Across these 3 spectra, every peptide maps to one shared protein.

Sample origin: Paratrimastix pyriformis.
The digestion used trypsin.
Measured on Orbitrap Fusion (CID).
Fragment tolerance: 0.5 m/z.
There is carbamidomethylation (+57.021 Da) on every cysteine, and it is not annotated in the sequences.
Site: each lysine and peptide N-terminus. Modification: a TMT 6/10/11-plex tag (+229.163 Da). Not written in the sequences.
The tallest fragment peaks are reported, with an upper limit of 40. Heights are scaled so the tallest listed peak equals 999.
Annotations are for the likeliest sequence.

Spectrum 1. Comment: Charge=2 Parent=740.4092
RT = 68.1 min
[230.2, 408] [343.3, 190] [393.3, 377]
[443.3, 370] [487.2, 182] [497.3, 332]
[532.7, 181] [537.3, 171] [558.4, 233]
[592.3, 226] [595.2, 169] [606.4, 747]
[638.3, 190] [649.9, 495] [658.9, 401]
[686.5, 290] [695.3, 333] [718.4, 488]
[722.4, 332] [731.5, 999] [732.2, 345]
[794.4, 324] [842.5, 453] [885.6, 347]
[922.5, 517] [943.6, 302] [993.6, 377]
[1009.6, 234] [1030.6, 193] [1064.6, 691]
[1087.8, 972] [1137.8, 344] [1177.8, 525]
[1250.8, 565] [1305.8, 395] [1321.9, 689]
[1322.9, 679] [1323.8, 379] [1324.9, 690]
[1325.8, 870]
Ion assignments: 393.3 [b1], 487.2 [y4], 537.3 [b3], 558.4 [y5], 638.3 [b4], 686.5 [y6], 695.3 [b5], 731.5 [parent-H2O²⁺], 794.4 [b6], 842.5 [y8], 922.5 [b7], 943.6 [y9], 993.6 [b8], 1030.6 [y10], 1064.6 [b9], 1087.8 [y11], 1177.8 [b10], 1305.8 [b11]
Peptide candidates:
1) YGSTGVQAAIQR: 99%

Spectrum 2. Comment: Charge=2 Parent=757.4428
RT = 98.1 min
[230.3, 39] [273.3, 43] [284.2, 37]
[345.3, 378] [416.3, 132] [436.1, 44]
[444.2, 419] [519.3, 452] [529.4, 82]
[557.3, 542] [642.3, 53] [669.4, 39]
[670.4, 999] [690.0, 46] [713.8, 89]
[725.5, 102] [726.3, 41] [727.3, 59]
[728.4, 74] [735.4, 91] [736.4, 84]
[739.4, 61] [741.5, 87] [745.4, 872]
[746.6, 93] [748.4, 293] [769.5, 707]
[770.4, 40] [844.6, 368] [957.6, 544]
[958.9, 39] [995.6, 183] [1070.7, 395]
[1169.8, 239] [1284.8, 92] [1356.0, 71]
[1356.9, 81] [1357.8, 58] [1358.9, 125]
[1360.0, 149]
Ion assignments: 345.3 [b1], 416.3 [a2], 444.2 [b2], 519.3 [y5], 529.4 [a3], 557.3 [b3], 642.3 [a4], 670.4 [b4], 727.3 [y7-H2O], 728.4 [y7-NH3], 741.5 [a5], 745.4 [y7], 748.4 [parent-H2O²⁺], 769.5 [b5], 770.4 [b5 isotope], 844.6 [y8], 957.6 [y9], 995.6 [b7], 1070.7 [y10], 1169.8 [y11]
Peptide candidates:
1) DVILVPEGSTVR: 99%

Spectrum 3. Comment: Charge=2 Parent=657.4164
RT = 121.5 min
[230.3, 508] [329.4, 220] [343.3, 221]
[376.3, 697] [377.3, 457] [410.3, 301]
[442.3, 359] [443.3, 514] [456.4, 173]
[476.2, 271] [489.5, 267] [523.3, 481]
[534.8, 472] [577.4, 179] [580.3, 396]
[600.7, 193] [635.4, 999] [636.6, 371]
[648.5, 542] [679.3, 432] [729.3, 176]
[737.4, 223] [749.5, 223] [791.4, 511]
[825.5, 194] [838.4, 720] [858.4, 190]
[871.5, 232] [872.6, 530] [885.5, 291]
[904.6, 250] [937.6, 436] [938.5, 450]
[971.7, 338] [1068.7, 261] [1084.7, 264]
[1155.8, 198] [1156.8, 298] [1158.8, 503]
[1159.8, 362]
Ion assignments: 376.3 [y1], 476.2 [b2], 489.5 [y2], 577.4 [b3], 648.5 [parent-H2O²⁺], 737.4 [y4], 825.5 [b5], 838.4 [y5], 937.6 [y6], 938.5 [b6]
Peptide candidates:
1) FVTTFLK: 99%

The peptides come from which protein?
45.2 kDa GTP-binding protein (PAPYR_7652, A0ABQ8UHV3).

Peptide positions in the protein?
FVTTFLK (234-240), YGSTGVQAAIQR (337-348), DVILVPEGSTVR (379-390).

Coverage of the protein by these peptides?
Covered residues: 31/461 (7%).